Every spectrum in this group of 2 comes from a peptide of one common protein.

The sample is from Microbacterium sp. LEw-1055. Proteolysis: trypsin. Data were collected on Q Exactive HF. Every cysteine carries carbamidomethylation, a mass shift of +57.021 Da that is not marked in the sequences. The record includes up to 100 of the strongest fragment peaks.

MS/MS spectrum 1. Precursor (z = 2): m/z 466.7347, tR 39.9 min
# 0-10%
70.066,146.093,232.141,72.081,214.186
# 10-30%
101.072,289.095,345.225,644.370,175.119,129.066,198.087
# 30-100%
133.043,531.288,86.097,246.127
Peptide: GACIGELGR 99%
Identified fragments:
| m/z | ion |
|---|---|
| 86.10 | immonium L/I |
| 101.07 | a2 |
| 129.07 | b2 |
| 133.04 | immonium C(cam) |
| 175.12 | y1 |
| 232.14 | y2 |
| 289.10 | b3 |
| 345.23 | y3 |
| 531.29 | y5 |
| 644.37 | y6 |

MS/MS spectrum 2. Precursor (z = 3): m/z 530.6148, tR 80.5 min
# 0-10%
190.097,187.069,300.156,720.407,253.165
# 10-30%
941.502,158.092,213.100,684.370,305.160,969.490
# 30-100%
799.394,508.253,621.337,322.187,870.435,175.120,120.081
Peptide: LRDIADDAVLGEFR 99%
Identified fragments:
| m/z | ion |
|---|---|
| 120.08 | immonium F |
| 158.09 | y1-NH3 |
| 175.12 | y1 |
| 253.17 | b2-NH3 |
| 300.16 | int(DIA) |
| 305.16 | y2-NH3 |
| 322.19 | y2 |
| 508.25 | y4 |
| 621.34 | y5 |
| 684.37 | b6 |
| 720.41 | y6 |
| 799.39 | b7 |
| 870.44 | b8 |

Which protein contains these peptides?
Transcription termination/antitermination protein NusA (nusA, A0A147EXU5, Microbacterium testaceum).

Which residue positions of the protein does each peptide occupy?
LRDIADDAVLGEFR (99-112), GACIGELGR (230-238).

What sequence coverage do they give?
Coverage 7% (23/329 residues).